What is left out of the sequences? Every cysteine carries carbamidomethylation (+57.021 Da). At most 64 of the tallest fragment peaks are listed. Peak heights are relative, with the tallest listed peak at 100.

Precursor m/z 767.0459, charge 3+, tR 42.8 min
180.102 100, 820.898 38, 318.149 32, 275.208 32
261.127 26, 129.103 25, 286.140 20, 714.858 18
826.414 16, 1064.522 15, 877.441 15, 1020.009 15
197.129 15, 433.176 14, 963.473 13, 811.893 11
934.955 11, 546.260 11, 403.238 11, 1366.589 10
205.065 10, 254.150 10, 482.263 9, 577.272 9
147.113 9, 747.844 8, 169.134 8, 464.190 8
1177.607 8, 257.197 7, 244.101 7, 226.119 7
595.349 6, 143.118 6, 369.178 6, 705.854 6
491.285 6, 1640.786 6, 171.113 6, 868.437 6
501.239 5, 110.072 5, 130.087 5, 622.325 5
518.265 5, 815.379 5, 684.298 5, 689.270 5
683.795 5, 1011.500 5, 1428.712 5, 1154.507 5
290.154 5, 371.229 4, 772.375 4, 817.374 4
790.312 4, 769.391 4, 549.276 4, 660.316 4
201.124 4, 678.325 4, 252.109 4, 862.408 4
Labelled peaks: 110.072: Imm-H, 129.103: y1-H2O, 130.087: y1-NH3, 143.118: int(GL-CO), 147.113: y1, 171.113: int(GL), 197.129: b2-CH4SO, 205.065: int(M[Oxidation]G), 252.109: int(GGH), 254.150: b3-CH4SO, 257.197: y2-H2O, 261.127: b2, 275.208: y2, 286.140: int(GLD), 290.154: a3, 318.149: b3, 433.176: int(M[Oxidation]GLD), 464.190: int(PDGGH), 482.263: b5-CH4SO, 491.285: y4, 518.265: a5, 546.260: b5, 577.272: int(PDGGHL), 595.349: b6-CH4SO, 622.325: y5, 705.854: y13-H2O^2+, 714.858: y13^2+, 769.391: y6, 772.375: y14^2+, 811.893: y15-H2O^2+, 820.898: y15^2+, 826.414: y7, 868.437: y16-H2O^2+, 877.441: y16^2+, 934.955: y17^2+, 963.473: y8, 1011.500: y19-NH3^2+, 1020.009: y19^2+, 1064.522: y9, 1177.607: y10, 1428.712: y13, 1640.786: y15
Best hit: IM[Oxidation]GLDLPDGGHLTHGFMTDKK
Match probability: 99%
Theoretical neutral mass: 2298.1137 Da | Precursor error: +1.0 ppm | Intensity explained: 69% | Bonds covered: 16 of 20 | From protein: Serine hydroxymethyltransferase, cytosolic (SHMT1, P34896) | Location: 138-158 | Organism: Homo sapiens | Residues the ladder does not order: I1-M2, G9-H11, T18-D19

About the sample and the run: Sample source (organism): Homo sapiens. The digest was prepared with trypsin. Fragmentation by HCD.